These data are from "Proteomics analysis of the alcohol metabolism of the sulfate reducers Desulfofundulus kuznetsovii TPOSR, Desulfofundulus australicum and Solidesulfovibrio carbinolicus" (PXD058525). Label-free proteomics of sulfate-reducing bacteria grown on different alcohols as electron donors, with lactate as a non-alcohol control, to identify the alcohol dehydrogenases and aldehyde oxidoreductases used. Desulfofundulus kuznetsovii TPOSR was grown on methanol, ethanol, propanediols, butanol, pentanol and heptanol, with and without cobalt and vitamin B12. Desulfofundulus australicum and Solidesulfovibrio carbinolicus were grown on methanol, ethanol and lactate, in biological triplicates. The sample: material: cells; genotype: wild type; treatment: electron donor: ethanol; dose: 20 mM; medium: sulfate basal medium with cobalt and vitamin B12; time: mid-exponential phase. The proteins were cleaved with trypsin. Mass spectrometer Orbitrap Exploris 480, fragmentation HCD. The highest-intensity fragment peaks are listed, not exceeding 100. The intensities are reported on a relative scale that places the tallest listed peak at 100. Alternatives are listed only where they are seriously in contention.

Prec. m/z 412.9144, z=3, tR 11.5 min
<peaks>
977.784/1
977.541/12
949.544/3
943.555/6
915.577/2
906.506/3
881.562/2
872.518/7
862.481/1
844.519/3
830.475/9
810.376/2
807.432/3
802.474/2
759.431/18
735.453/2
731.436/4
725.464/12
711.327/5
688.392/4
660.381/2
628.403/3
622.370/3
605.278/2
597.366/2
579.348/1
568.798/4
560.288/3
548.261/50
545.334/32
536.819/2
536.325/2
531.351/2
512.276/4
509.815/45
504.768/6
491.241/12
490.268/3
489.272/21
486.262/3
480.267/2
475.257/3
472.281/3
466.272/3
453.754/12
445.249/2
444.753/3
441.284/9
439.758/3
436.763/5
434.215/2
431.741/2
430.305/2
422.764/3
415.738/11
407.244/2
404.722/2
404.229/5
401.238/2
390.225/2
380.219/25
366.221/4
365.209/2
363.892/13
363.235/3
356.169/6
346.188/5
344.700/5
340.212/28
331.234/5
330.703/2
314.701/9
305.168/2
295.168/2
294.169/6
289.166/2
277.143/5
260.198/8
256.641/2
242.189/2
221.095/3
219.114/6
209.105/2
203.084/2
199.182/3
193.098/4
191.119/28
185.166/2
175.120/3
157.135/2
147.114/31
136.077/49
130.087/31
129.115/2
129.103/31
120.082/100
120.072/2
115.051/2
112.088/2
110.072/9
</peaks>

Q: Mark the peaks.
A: 120.082 imm(F); 509.815 y9++; 545.334 y10++; 130.087 y1-NH3; 147.114 y1; 129.103 y1-H2O; 191.119 a2; 340.212 y9+++; 489.272 b9++; 363.892 y10+++; 453.754 b8++; 977.541 b9; 725.464 y7; 110.072 imm(H); 441.284 y8++; 260.198 y2; 356.169 b3; 294.169 int(HR); 219.114 b2; 331.234 y3; 512.276 b4; 466.272 int(PPTVA); 906.506 b8; 807.432 b7; 363.235 y7++; 628.403 y6; 949.544 a9; 444.753 b8-H2O++; 365.209 int(AHR); 209.105 int(AH); 430.305 y4; 480.267 b9-H2O++; 536.819 y10-NH3++; 881.562 y8; 256.641 b4++; 129.115 imm(R); 536.325 y10-H2O++; 112.088 imm(R-NH3); 242.189 y2-H2O; 531.351 y5; 305.168 b5++

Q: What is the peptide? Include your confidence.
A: FAHRPPTVALK
Assignment confidence: 99%